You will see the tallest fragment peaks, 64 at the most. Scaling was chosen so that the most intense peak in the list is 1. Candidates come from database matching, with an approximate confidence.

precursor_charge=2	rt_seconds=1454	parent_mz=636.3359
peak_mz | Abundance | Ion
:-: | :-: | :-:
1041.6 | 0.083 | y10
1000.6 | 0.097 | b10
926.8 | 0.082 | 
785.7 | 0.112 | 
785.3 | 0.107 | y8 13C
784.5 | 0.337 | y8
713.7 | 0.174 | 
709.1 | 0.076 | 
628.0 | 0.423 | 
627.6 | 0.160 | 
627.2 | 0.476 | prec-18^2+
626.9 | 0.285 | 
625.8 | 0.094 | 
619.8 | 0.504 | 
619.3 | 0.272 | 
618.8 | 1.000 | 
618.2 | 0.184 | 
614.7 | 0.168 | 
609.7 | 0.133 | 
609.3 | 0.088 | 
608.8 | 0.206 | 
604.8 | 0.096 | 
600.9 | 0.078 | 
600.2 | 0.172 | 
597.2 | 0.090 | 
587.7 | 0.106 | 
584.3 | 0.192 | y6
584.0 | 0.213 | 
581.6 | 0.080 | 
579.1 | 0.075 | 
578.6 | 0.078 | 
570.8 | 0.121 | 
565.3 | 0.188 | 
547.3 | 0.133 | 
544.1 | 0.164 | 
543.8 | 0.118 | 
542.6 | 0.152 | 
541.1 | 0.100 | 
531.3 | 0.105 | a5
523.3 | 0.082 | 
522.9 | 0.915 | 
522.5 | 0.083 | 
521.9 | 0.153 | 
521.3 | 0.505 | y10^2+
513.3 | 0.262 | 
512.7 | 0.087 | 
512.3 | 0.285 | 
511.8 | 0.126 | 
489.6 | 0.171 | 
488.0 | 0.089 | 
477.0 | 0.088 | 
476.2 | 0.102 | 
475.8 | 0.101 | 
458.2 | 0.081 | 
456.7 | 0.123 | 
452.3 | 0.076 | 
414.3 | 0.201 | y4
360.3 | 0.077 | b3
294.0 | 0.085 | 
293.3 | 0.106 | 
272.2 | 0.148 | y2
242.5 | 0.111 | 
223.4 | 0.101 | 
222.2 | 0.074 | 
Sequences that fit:
* TEEKAEAVAAPR 99%
Mods: none | Chemical formula: C53H90N16O20 | Mass error: +4.3 ppm | Matched intensity: 20% | Precursor neutral mass: 1270.657 Da | Residues whose order the peaks leave open: T1-E2, A5-E6, A7-V8, P11-R12

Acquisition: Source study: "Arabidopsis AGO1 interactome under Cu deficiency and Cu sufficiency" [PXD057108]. Source species: Arabidopsis thaliana. Sample details: strain: Col-0; material: seedlings; time: 12 days growth; extract: Strep-Tactin affinity purification of TST-AGO1 complexes. Protease for the digest: trypsin. Run on Orbitrap Fusion, fragmented with CID. Fragment m/z values are accurate only to about 0.5.